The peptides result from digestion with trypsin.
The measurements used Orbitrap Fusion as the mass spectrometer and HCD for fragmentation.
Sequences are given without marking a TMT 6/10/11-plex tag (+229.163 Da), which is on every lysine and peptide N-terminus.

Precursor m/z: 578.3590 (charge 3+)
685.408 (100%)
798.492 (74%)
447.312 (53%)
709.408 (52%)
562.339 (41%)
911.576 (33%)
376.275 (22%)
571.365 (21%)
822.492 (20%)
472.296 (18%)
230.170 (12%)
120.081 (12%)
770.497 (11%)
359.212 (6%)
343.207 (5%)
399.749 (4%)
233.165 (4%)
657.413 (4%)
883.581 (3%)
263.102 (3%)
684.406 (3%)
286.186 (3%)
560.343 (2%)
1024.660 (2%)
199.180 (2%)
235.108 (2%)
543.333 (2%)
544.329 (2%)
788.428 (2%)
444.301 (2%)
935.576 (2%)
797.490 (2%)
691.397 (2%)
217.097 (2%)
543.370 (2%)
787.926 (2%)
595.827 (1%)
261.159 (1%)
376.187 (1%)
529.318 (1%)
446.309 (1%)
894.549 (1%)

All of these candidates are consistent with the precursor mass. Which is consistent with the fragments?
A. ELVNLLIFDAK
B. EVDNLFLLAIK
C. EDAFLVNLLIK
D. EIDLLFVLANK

The answer is A, ELVNLLIFDAK. Matches (b and y ions) = 13 for A, 2 for B, 2 for C and 3 for D.

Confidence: confident, 99%
Peak annotations: 685.408 is b4+ | 798.492 is b5+ | 447.312 is y2+ | 709.408 is y4+ | 562.339 is y3+ | 911.576 is b6+ | 376.275 is y1+ | 571.365 is b3+ | 822.492 is y5+ | 472.296 is b2+ | 230.170 is whole tag | 120.081 is imm F | 770.497 is a5+ | 359.212 is b1+ | 233.165 is internal IF-CO | 657.413 is a4+ | 883.581 is a6+ | 263.102 is internal FD | 1024.660 is b7+ | 235.108 is internal FD-CO | 544.329 is y3-H2O+ | 444.301 is a2+ | 935.576 is y6+ | 691.397 is y4-H2O+ | 543.370 is a3+ | 261.159 is internal IF | 376.187 is internal IFD | 894.549 is b6-NH3+